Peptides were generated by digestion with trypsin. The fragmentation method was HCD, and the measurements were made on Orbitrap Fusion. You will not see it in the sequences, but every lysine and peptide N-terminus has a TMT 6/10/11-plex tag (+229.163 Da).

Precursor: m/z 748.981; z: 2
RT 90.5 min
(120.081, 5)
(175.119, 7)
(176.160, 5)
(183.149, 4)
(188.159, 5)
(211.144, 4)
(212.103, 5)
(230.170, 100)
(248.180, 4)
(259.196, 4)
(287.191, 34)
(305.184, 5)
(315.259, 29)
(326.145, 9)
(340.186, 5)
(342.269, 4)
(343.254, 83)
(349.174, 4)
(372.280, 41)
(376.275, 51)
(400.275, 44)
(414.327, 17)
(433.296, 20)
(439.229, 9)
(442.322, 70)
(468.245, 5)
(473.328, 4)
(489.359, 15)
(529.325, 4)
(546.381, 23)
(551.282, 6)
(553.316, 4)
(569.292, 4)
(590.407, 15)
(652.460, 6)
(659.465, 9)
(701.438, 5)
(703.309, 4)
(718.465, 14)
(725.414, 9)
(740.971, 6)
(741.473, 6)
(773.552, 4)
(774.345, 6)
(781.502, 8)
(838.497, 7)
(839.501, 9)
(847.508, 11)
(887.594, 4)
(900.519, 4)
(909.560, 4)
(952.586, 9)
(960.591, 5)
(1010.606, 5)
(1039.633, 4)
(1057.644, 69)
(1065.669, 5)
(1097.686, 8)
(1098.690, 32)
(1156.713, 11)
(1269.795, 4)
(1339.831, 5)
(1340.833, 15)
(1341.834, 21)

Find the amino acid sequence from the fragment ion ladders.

Precursor m/z 748.981 at 2+ works out to 1495.947 Da neutral mass.

The y series goes from the C-terminus, and its starting value is water plus a proton (19.018):
y1 376.275: +357.257 = K(+229.16)
y2 433.296: +57.021 = G
y3 546.381: +113.085 = L/I
y4 659.465: +113.084 = L/I
y ion 1097.686: +438.221 = a gap, left open
Between the last y ion and the whole peptide (MH+): 399.27 = a gap (could be A + V, or G + L/I, after taking off the terminal +229.16, in either order)

b ladder from the N-terminus, baseline proton = 1.007:
b1 287.191: +286.184 = G with the terminal +229.16
b2 400.275: +113.084 = L/I
b ion 725.414: +325.139 = a gap, left open
b ion 838.497: +113.083 = L/I

Putting the steps together: GL[gap 325.139]LLLGK. This is not a full sequence. L = Leu or Ile.

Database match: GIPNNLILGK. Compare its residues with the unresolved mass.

PNN accounts for the 325.139 gap (calc. 325.139).
Calculated mass 1495.949 Da; observed 1495.947 Da.

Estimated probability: 0.99
Annotation:
* 376.275 = y1 +K
* 433.296 = y2 +G
* 546.381 = y3 +L
* 659.465 = y4 +I
* 1097.686 = y8
* 287.191 = b1 +G
* 400.275 = b2 +I
* 725.414 = b5 +PNN
* 838.497 = b6 +L
* 259.196 = a1
* 372.280 = a2
* 326.145 = int PNN
* 439.229 = int IPNN
* 230.170 = tag ion